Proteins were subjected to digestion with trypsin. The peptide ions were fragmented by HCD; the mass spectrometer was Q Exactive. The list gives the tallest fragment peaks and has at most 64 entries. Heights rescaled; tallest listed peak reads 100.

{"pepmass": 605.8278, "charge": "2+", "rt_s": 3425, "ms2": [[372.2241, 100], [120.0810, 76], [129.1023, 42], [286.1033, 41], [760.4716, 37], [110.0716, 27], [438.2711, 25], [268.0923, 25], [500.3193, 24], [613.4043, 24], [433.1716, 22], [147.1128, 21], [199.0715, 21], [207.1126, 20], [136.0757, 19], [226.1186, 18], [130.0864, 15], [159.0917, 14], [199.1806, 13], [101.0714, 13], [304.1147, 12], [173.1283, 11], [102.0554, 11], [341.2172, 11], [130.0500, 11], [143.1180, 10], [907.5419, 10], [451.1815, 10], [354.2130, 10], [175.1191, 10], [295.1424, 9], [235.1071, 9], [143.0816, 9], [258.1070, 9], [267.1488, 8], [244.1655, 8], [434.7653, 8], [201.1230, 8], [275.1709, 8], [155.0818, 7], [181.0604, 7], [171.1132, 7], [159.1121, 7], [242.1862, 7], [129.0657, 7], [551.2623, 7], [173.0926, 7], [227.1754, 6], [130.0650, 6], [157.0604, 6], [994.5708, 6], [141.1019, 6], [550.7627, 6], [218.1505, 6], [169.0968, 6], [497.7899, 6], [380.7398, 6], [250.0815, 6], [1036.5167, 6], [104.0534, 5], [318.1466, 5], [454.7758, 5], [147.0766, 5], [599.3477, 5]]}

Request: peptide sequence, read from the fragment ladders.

Precursor m/z = 605.8278, charge = 2+, neutral mass = 1209.641 Da.

With water plus a proton (19.018) as the starting point, the y ladder from the C-terminus reads:
y1 147.1128: +128.0950 = K
y2 218.1505: +71.0377 = A
y3 275.1709: +57.0204 = G
y4 372.2241: +97.0532 = P
y5 500.3193: +128.0952 = K
y6 613.4043: +113.0850 = L/I
y7 760.4716: +147.0673 = F
y8 907.5419: +147.0703 = F
y9 994.5708: +87.0289 = S
MH+ minus the last y ion: 216.08 = perhaps C + L/I, or D + T, or E + S (order unknown)

The b ladder begins at 1.007 (a proton) and is read from the N-terminus:
b1 130.0500: +129.0427 = maybe E
b3 304.1147: +174.0647 = perhaps A + C, or S + S (order unknown)
b4 451.1815: +147.0668 = F

Between the cleavages of b 130.0500 and y 994.5708, by the precursor mass: 87.03 = S

That gives [129.0427 Da]SSFFLKPGAK; these steps do not settle the rest. Leu and Ile weigh the same, so both are written L.

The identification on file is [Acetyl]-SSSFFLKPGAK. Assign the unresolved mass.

129.0427 = [Acetyl]-S (calculated 129.043)
The peptide's calculated mass is 1209.639 Da.

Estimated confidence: firm
Assigned peaks:
372.22,y4+
120.08,F immonium
129.10,y1-H2O+
286.10,b3-H2O+
760.47,y7+
500.32,y5+
613.40,y6+
433.17,b4-H2O+
147.11,y1+
199.07,b2-H2O+
207.11,int SF-CO
226.12,int PGA
130.09,y1-NH3+
101.07,int GA-CO
304.11,b3+
102.06,a1+
130.05,b1+
907.54,y8+
451.18,b4+
354.21,y4-H2O+
295.14,int FF
235.11,int SF
267.15,int FF-CO
201.12,y2-NH3+
275.17,y3+
155.08,int PG
242.19,int LK
129.07,int GA
994.57,y9+
218.15,y2+
497.79,y9++
380.74,y7++